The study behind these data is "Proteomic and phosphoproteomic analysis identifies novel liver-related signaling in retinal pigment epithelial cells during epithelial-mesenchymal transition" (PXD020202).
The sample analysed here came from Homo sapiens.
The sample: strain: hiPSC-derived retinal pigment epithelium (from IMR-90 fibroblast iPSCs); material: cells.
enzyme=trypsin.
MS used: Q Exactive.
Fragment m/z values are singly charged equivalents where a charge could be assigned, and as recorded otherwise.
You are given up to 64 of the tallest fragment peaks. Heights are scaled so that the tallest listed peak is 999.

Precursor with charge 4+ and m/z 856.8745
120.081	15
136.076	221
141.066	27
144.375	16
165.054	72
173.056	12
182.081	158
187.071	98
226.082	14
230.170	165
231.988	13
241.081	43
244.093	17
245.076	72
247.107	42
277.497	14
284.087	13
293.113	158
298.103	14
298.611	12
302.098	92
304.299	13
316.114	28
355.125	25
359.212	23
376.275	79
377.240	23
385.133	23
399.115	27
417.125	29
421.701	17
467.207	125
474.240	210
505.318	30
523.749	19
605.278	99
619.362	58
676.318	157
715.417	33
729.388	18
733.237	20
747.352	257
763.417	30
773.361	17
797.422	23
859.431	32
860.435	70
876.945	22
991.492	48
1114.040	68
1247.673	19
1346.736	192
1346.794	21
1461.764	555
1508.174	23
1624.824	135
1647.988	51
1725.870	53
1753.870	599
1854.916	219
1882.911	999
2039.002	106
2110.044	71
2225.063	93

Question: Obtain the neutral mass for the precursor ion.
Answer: Subtract 1.00728 from the m/z and multiply the result by 4: 3423.469 Da.

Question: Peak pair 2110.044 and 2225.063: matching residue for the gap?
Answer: The gap is 115.019, which matches aspartate (D), residue mass 115.027.

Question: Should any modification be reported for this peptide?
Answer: Yes, it is modified: a TMT 6/10/11-plex tag on the N-terminus and a TMT 6/10/11-plex tag on K8.

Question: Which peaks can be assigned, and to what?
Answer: 182.081 y(1) | 359.212 b(1) | 474.240 b(2) | 605.278 b(3) | 676.318 b(4) | 747.352 b(5) | 860.435 b(6) | 1346.736 b(8) | 1461.764 b(9) | 1624.824 b(10) | 1753.870 b(11) | 1882.911 b(12) | 991.492 b(13) 2+ | 2039.002 b(14) | 2110.044 b(15) | 2225.063 b(16) | 293.113 y(2)-H2O | 1725.870 a(11) | 1854.916 a(12) | 173.056 internal DG | 187.071 internal AD | 244.093 internal GAD | 245.076 internal ED | 284.087 internal DGE-H2O | 298.103 internal EGE-H2O | 302.098 internal DGE | 316.114 internal EGE | 417.125 internal DGED | 715.417 internal LEK(tmt)D | 136.076 Y immonium | 230.170 intact tag

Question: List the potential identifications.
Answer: (tmt)-EDMAALEK(tmt)DYEEVGADSADGEDEGEEY
P(correct): 99%
Lower-ranked matches: -

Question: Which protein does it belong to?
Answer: Tubulin alpha-1C chain (TUBA1C, Q9BQE3), residues 423 to 449.

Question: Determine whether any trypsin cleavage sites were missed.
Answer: Uncut after K8; total 1.

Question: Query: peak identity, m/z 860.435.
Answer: The annotation at m/z 860.435 is b(6), which stands for the first 6 residues (EDMAAL), charge 1+.